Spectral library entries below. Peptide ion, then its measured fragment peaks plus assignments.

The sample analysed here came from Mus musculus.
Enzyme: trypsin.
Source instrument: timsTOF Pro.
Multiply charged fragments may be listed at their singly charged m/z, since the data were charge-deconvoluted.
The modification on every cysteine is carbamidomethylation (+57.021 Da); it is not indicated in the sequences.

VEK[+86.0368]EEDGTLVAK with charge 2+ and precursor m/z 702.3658
1. 201.125;119 <a2>
2. 443.251;299 <b3>
3. 458.151;124
4. 477.173;116
5. 572.293;244 <b4>
6. 574.305;130
7. 588.372;110 <y6>
8. 589.815;132
9. 612.258;105
10. 656.280;191
11. 660.299;168
12. 670.771;153
13. 693.311;130
14. 694.384;187
15. 704.394;355
16. 768.357;191
17. 806.359;129
18. 808.862;130
19. 832.447;508 <y8>
20. 855.397;111
21. 856.386;137
22. 881.913;122
23. 882.328;348
24. 912.419;105
25. 913.426;142
26. 953.416;284
27. 953.937;131
28. 961.486;1323 <y9>
29. 969.438;588
30. 1035.540;185
31. 1036.525;116
32. 1052.421;144
33. 1113.488;357
34. 1162.637;133
35. 1175.620;1216 <y10>
36. 1186.583;168 <b10>
37. 1226.578;184
38. 1304.668;571 <y11>
39. 1308.550;400
40. 1368.708;169
41. 1385.717;398
42. 1403.728;9999 <precursor>
43. 1504.681;276
44. 1631.730;379
45. 1761.778;215
46. 1887.840;106
Confidence in the match: strong

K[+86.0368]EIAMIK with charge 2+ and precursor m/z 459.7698
1. 260.198;657 <y2>
2. 262.158;361
3. 265.963;315
4. 272.151;324
5. 283.143;379
6. 286.137;422
7. 298.176;798
8. 314.167;495
9. 316.169;1604 <internal IAM>
10. 316.188;2693 <a2>
11. 326.175;474 <b2-H2O>
12. 333.195;431
13. 344.177;1866 <b2>
14. 369.211;253
15. 391.234;771 <y3>
16. 403.236;358
17. 408.748;489
18. 429.273;891 <a3>
19. 435.766;654
20. 441.761;682
21. 442.257;1260
22. 457.265;2313 <b3>
23. 462.272;1683 <y4>
24. 481.279;648
25. 500.287;645
26. 510.288;348 <b4-H2O>
27. 528.305;1929 <b4>
28. 529.247;379
29. 541.280;358
30. 542.356;476
31. 566.315;851
32. 575.359;9999 <y5>
33. 583.336;593
34. 585.343;508
35. 591.308;525
36. 593.334;287
37. 612.511;532
38. 613.381;348
39. 624.338;471
40. 643.342;293
41. 645.359;336
42. 652.328;281
43. 659.347;4231 <b5>
44. 688.401;333
45. 704.401;8905 <y6>
46. 706.030;440
47. 711.374;403
48. 714.392;591
49. 717.404;722
50. 732.395;324
51. 744.428;333 <a6>
52. 766.428;256
53. 772.432;290 <b6>
54. 774.422;299
55. 786.425;241
56. 789.443;296
57. 803.423;269
58. 805.498;275
59. 807.507;241
60. 832.493;1161
61. 900.519;5947
Confidence in the match: strong

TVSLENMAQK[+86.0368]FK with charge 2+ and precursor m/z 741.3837
1. 294.182;1487 <y2>
2. 333.153;879
3. 351.170;927
4. 355.234;482
5. 508.308;2187 <y3>
6. 512.257;752
7. 514.293;562
8. 531.284;597
9. 552.774;1651
10. 561.303;4548 <internal AQK[+86.0368]F>
11. 562.835;581
12. 566.774;1225
13. 567.265;1072
14. 576.290;1627
15. 622.290;1265
16. 627.308;984 <b6-NH3>
17. 631.800;866
18. 636.366;1918 <y4>
19. 639.336;506
20. 643.289;493
21. 660.316;771
22. 663.280;696
23. 669.388;563
24. 675.349;1597
25. 707.408;4101 <y5>
26. 729.082;598
27. 732.380;1402 <precursor-H2O(2+)>
28. 732.867;2627 <precursor-NH3(2+)>
29. 733.314;697
30. 743.035;784
31. 775.346;667
32. 776.369;685
33. 780.384;561
34. 799.424;516
35. 808.361;1041
36. 810.355;488
37. 820.003;469
38. 838.454;779 <y6>
39. 846.403;763 <b8>
40. 859.408;851
41. 877.389;493
42. 904.386;820
43. 921.849;521
44. 922.402;6908
45. 952.494;1307 <y7>
46. 953.495;3720
47. 967.470;1815
48. 1019.452;1490
49. 1064.527;677 <y8-NH3>
50. 1066.524;509
51. 1067.537;1189
52. 1081.526;2810 <y8>
53. 1082.514;1421
54. 1132.545;1981
55. 1188.590;613 <b10>
56. 1194.615;759 <y9>
57. 1194.626;1521
58. 1263.637;1427 <y10-H2O>
59. 1281.656;5302 <y10>
60. 1282.643;2091
61. 1334.624;627
62. 1417.709;539
63. 1466.847;539
64. 1483.726;9999
Confidence in the match: strong